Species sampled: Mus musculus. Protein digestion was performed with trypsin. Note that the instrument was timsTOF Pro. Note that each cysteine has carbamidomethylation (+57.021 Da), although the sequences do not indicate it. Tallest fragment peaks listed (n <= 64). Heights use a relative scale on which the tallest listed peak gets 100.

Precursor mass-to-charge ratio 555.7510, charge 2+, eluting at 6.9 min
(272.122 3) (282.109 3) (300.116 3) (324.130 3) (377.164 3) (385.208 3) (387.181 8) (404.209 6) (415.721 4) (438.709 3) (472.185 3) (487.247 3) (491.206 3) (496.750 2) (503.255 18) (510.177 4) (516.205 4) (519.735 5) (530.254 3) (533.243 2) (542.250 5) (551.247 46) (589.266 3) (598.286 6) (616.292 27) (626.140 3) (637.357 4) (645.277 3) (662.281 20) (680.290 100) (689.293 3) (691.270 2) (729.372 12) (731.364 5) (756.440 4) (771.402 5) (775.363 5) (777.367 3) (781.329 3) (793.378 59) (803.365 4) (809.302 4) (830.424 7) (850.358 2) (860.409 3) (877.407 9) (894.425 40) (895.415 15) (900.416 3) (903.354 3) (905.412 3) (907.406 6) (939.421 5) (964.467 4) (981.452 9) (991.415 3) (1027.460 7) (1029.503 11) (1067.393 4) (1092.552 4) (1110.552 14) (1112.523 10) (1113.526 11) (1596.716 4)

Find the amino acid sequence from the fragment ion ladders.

The precursor at m/z 555.7510, charge 2+, has a neutral mass of 1109.487 Da.

The y series is read from the C-terminus and starts from water plus a proton (19.018):
y? 404.209: +385.191 = an open gap
y? 551.247: +147.038 = M(+15.99)
y? 680.290: +129.043 = E
y? 793.378: +113.088 = L/I
y? 894.425: +101.047 = T
y? 981.452: +87.027 = S
MH+ minus the last y ion: 129.04 = E

Sequence with mass gaps: ESTLEM(+15.99)[385.191 Da]. Any L could be I.

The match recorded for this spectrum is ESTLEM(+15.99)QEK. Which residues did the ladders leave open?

385.191 Da is QEK, whose residues add up to 385.196.
Whole peptide: calculated 1109.491 Da, measured 1109.487.

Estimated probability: 0.99
Marked peaks: 300.116 [b3-H2O]; 387.181 [y3-NH3]; 404.209 [y3]; 438.709 [y7-H2O^2]; 487.247 [y4-CH4SO]; 533.243 [y4-H2O]; 542.250 [b5-H2O]; 551.247 [y4]; 616.292 [y5-CH4SO]; 662.281 [y5-H2O]; 680.290 [y5]; 729.372 [y6-CH4SO]; 775.363 [y6-H2O]; 793.378 [y6]; 830.424 [y7-CH4SO]; 877.407 [y7-NH3]; 894.425 [y7]; 981.452 [y8]